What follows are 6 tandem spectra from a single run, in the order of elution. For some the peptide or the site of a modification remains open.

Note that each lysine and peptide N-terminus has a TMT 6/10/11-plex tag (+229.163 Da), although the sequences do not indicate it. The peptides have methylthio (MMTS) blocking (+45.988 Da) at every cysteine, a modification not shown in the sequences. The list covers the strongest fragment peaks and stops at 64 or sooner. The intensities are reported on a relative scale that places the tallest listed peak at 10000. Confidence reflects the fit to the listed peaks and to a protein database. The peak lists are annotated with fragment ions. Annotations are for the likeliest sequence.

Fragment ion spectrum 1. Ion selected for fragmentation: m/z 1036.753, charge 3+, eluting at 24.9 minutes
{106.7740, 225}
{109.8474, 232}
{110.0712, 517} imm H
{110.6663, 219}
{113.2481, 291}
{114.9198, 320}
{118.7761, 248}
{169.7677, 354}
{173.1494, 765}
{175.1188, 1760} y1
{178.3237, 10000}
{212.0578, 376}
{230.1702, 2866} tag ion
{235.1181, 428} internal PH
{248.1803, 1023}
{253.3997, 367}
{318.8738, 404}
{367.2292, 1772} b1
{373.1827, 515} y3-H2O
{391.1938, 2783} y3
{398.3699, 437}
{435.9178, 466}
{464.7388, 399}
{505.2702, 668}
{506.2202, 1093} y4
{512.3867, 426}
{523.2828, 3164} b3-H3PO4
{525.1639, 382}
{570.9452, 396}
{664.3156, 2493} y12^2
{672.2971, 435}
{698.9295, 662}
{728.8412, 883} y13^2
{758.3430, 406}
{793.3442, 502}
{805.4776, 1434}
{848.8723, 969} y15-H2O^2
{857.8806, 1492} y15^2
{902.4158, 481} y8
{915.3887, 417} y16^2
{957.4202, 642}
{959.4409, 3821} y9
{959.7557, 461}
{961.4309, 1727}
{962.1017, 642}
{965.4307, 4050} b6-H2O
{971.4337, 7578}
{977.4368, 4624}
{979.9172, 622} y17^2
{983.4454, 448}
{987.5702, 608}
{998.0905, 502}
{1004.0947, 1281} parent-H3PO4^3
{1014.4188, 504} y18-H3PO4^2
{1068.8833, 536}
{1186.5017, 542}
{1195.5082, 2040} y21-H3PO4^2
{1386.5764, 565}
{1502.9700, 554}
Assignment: HSS(ph)PHQS(ph)EDEEEPRDGPLGEDSER, high, 90%; HS(ph)SPHQS(ph)EDEEEPRDGPLGEDSER, very low, 10%

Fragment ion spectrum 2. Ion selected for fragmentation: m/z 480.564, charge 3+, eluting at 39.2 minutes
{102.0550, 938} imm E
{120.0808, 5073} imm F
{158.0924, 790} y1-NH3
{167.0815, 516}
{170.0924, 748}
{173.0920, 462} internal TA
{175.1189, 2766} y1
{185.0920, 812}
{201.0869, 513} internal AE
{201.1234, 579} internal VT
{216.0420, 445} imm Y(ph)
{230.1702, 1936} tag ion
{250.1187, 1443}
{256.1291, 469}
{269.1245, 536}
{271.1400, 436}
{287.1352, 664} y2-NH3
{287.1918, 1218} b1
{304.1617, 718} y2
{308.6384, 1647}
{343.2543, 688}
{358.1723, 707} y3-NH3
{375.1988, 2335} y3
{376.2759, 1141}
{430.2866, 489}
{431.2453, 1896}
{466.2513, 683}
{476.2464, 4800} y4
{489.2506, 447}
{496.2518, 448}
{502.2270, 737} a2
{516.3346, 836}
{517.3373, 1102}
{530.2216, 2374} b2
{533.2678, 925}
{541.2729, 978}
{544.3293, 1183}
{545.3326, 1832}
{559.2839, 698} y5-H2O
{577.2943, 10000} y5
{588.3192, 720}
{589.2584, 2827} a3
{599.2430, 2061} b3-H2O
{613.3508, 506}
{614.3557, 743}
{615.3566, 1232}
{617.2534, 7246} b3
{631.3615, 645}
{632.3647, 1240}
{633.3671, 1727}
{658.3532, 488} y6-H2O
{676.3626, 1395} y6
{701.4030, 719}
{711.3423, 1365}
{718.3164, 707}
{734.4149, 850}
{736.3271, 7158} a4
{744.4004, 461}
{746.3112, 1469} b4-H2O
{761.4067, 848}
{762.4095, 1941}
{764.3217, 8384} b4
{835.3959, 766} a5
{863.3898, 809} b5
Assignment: GY(ph)SFVTTAER, very high, 99%

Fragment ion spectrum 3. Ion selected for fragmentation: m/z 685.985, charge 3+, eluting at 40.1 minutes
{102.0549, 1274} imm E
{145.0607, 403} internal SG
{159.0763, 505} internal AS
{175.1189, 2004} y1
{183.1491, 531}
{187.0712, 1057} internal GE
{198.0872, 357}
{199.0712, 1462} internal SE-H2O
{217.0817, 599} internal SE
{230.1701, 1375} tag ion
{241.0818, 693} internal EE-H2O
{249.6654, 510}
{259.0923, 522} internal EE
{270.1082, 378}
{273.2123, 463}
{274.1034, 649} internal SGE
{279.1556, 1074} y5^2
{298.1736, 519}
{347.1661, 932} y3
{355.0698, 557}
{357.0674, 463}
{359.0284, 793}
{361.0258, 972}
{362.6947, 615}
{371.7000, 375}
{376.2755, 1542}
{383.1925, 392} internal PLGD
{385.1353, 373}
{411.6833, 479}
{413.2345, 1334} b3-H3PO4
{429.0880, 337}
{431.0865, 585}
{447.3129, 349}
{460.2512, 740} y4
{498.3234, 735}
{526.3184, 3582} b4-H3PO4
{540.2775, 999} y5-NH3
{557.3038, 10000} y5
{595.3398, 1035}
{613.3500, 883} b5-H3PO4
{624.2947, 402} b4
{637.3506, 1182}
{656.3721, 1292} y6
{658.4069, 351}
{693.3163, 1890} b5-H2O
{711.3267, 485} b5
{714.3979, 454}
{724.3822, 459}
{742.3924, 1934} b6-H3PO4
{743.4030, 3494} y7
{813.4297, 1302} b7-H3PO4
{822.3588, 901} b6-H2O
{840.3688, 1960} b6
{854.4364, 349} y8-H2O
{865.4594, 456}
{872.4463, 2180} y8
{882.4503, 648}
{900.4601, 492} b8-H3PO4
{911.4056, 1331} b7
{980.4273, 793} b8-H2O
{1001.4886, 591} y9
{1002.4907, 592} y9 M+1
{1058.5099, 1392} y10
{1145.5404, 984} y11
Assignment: GGS(ph)ISEASGEESVPLGDR, very high, 99%

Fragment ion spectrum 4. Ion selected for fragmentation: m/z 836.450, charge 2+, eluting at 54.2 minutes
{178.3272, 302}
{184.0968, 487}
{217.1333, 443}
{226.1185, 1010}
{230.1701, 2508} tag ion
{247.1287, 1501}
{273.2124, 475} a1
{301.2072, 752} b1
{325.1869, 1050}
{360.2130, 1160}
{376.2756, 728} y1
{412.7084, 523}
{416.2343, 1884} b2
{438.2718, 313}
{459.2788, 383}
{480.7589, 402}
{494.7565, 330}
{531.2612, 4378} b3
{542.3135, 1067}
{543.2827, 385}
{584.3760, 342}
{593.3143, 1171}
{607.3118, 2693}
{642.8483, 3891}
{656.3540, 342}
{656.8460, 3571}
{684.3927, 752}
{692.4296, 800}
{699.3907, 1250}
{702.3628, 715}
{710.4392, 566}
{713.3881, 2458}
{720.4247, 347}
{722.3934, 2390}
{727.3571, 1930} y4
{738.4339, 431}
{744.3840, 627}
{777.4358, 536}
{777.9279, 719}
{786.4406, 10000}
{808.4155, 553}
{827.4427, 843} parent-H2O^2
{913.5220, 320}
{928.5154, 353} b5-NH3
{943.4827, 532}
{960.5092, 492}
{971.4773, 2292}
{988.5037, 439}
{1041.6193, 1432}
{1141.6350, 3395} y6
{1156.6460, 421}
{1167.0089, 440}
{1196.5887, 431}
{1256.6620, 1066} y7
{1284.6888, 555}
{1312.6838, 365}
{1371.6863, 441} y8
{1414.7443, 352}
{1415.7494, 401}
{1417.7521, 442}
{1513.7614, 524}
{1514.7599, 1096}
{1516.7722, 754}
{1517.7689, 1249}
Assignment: ADDGKS(ph)PSK, low, 60%; ADDGKSPS(ph)K, low, 40%

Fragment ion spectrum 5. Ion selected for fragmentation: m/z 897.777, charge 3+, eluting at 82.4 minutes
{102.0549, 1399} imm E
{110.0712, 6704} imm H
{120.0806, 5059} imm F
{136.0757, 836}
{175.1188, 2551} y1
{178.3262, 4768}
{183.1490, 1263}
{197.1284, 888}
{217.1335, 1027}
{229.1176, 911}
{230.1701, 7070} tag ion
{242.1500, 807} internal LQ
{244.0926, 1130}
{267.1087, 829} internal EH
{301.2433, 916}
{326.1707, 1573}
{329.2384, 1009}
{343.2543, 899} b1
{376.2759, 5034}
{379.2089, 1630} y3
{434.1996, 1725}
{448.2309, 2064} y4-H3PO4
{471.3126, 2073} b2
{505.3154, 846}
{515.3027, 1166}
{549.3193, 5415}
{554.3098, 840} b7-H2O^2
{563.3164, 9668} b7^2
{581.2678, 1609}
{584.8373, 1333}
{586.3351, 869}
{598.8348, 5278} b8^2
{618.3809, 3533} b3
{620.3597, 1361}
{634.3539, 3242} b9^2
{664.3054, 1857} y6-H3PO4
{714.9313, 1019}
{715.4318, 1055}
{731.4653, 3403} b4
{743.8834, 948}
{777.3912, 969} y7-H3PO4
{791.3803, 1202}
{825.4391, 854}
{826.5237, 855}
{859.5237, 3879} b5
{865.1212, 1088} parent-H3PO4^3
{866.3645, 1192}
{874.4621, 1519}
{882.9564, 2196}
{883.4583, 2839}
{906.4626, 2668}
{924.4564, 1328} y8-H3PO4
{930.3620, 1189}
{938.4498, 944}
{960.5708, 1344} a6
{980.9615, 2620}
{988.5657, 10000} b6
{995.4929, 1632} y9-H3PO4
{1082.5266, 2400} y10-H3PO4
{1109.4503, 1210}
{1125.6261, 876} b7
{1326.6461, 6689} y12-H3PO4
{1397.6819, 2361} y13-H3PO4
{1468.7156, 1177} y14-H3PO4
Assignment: LQFLQEHAAPFSAFLTDS(ph)FGR, moderate, 70%; LQFLQEHAAPFSAFLT(ph)DSFGR, very low, 25%

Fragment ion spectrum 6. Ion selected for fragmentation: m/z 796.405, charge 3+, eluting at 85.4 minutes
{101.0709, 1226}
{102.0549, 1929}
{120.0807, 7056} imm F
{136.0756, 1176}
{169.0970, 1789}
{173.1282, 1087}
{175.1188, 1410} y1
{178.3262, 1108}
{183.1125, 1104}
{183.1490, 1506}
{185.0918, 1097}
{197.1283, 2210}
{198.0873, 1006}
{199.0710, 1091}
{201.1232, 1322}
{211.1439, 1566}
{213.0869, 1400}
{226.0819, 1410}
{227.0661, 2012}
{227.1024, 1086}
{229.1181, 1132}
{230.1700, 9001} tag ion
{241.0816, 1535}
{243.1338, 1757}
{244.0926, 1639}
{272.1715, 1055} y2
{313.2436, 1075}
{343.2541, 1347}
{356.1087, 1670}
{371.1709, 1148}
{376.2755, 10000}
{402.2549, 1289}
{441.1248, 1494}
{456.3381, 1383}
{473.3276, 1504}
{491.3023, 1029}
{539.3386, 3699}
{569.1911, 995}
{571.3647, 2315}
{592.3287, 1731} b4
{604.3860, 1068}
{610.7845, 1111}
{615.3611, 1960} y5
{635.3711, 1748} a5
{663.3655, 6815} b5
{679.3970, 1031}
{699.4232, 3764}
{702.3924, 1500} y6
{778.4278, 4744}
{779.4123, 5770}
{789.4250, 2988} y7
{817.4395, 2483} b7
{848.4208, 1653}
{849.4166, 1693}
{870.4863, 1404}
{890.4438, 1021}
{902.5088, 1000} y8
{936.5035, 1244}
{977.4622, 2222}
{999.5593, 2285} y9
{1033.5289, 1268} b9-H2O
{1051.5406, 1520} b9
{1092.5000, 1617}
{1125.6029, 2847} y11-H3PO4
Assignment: TFGGAPGFSLGS(ph)PLSSPVFPR, very high, 99%

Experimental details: Sampled organism(s): Mus musculus. Sample conditions: strain: C57BL/6J; material: quadriceps muscle; extract: TiO2 phosphopeptide enrichment (acetyl-lysine flow-through); sex: male; mixed groups: young, aged, aged + Corylin, pooled reference. Proteolysis: trypsin. Measurements were performed with Orbitrap Fusion Lumos as the instrument.